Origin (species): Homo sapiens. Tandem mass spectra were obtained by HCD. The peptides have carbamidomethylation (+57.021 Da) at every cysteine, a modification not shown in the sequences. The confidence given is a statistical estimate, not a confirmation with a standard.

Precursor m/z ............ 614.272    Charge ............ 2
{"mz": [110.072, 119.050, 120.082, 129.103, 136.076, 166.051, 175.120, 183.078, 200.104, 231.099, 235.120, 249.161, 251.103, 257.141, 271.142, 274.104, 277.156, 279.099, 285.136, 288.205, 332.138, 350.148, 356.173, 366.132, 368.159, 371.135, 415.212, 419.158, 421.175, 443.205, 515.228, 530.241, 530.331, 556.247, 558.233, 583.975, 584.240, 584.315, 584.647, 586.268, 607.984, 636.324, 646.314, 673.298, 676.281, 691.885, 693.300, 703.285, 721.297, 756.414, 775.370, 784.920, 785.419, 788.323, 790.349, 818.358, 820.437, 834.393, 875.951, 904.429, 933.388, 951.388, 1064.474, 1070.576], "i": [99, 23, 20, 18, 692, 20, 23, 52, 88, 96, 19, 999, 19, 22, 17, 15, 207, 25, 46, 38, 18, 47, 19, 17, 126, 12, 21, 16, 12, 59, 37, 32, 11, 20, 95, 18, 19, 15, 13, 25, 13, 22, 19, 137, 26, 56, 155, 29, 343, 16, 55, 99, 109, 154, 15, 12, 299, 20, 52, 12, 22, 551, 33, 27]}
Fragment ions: 231.10 y2+; 368.16 y3+; 515.23 y4+; 586.27 y5+; 673.30 y6+; 788.32 y7+; 951.39 y8+; 1064.47 y9+; 277.16 b2+; 350.15 y3-H2O+; 249.16 a2+; 235.12 internal HP; 251.10 internal YD-CO; 257.14 internal FH-CO; 274.10 internal DSA; 279.10 internal YD; 285.14 internal FH; 356.17 internal AFH; 366.13 internal YDS; 421.18 internal DSAF; 443.21 internal SAFH; 110.07 imm H; 120.08 imm F; 136.08 imm Y
Possible identities:
1) YIYDSAFHPD - 0.99
Modified residues: none
Calculated mass: 1226.5244 Da
Cleavages seen: 8 of 9
Organism: Homo sapiens
Observed mass: 1226.529 Da
Stretches of unproven order: P9-D10